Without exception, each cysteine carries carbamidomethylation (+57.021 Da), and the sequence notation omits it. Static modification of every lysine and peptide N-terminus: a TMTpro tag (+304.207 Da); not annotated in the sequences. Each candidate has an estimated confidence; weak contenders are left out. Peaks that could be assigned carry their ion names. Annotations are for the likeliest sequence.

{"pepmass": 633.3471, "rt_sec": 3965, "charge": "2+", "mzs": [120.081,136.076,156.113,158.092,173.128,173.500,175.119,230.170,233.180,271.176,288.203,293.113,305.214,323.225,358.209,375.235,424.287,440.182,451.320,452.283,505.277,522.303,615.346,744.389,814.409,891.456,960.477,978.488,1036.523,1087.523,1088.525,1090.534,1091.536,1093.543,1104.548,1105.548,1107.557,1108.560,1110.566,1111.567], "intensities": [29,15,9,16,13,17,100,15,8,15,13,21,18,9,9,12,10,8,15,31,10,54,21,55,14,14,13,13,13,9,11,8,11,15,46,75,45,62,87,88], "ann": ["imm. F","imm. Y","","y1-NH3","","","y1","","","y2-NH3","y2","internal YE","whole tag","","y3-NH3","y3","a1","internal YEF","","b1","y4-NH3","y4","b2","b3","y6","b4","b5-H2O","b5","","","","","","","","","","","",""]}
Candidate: FYEFSIR
Conf.: very high, 99%
Mods: only the fixed ones
Calculated monoisotopic mass: 1264.6777 Da
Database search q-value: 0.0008
Measured neutral mass: 1264.680 Da

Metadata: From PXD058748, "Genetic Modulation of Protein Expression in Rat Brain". Sample origin: Rattus norvegicus. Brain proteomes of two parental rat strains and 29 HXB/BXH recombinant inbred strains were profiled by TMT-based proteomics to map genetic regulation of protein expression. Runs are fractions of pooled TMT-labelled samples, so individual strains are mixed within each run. Sample details: material: whole brain. Protease for the digest: trypsin. For these measurements the instrument was Orbitrap Fusion and fragmentation was done by HCD.